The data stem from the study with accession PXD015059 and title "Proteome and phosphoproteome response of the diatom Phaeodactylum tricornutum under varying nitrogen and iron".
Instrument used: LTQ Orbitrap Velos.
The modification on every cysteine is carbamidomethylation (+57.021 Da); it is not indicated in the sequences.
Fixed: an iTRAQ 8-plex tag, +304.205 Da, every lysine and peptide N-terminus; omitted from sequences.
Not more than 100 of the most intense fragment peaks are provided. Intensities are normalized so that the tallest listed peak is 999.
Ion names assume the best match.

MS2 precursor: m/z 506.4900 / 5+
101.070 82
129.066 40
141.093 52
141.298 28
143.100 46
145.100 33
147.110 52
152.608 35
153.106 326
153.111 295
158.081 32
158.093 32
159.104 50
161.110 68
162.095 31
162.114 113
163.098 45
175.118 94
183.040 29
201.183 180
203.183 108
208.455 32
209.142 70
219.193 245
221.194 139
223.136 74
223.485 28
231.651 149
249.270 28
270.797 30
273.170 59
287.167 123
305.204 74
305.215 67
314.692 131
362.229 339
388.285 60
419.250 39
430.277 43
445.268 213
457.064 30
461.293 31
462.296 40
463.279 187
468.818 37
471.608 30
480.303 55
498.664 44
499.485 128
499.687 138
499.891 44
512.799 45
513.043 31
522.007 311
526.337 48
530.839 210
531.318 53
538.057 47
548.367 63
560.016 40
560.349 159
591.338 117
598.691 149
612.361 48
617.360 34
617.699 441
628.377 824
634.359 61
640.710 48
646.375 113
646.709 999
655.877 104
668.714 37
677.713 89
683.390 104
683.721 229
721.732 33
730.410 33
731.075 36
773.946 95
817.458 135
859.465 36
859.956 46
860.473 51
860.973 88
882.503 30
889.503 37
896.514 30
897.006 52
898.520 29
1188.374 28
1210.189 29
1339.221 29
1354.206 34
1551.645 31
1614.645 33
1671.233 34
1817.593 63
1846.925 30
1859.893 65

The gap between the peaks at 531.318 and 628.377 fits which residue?
Peak-to-peak difference 97.059; matches proline (P), residue mass 97.053.

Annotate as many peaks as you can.
immonium Q 101.07
y1-NH3+ 158.09
y1+ 175.12
cleaved tag 305.22
y6++ 314.69
b1+ 362.23
y4+ 430.28
b2-H2O+ 445.27
b2+ 463.28
y9+++ 522.01
y7++ 530.84
y5+ 531.32
y10+++ 560.35
b3+ 591.34
y11+++ 598.69
y12+++ 617.70
y6+ 628.38
b10+++ 634.36
y13+++ 646.71

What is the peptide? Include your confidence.
1. GTQSGDDAKKPTALAR, probability 0.99

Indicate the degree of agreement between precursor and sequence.
Calculated m/z: 506.4970; error: -13.8 ppm.

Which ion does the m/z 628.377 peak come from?
At m/z 628.377 the ion is y6+, which denotes the last 6 residues (PTALAR), charge 1+.

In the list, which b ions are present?
b1, b2, b3 and b10.